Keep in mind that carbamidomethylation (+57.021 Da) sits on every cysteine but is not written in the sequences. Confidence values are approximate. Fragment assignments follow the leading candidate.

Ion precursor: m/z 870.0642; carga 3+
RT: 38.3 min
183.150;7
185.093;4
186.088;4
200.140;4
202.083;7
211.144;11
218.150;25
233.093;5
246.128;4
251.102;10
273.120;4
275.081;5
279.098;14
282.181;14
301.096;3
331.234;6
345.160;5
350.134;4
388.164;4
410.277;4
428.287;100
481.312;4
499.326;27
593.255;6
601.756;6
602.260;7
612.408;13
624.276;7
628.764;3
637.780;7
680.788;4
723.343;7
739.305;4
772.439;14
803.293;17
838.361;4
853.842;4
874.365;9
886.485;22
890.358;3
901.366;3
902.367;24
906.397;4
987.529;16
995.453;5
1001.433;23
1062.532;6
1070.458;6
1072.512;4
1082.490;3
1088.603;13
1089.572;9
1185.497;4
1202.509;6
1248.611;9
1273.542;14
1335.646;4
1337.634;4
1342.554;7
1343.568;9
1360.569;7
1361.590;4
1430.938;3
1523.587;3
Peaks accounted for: {"218.15": "y2 +AK", "331.23": "y3 +L", "428.29": "y4 +P", "499.33": "y5 +A", "612.41": "y6 +L", "772.44": "y7 +C", "886.49": "y8 +N", "987.53": "y9 +T", "1248.61": "y11 +CT", "1335.65": "y12 +S", "279.10": "b2 +YD", "350.13": "b3 +A", "803.29": "b7", "902.37": "b8 +V", "1001.43": "b9 +V", "1202.51": "b11 +SN", "601.76": "b11(2+)", "1273.54": "b12 +A", "1360.57": "b13 +S", "680.79": "b13(2+)", "200.14": "y2-H2O", "410.28": "y4-H2O", "1070.46": "b10-H2O", "628.76": "b12-NH3(2+)", "1342.55": "b13-H2O", "251.10": "a2", "874.37": "a8", "183.15": "internal-PL-CO", "186.09": "internal-NA", "202.08": "internal-SN", "211.14": "internal-PL", "273.12": "internal-ASN", "275.08": "internal-NC", "282.18": "internal-LAP", "345.16": "internal-CLA", "388.16": "internal-NCL", "602.26": "b11(2+) 13C", "1343.57": "b13-H2O 13C"}
Top candidate: YDASNDHVVSNASCTTNCLAPLAK, 0.99
Chemical formula: C107H170N32O40S2
Share of listed intensity explained: 79%
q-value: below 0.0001
Order not shown by the fragments: Y1-D2, S4-H7, S10-N11, C14-T15, A23-K24

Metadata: The proteins were cleaved with trypsin. Fragmentation used: HCD.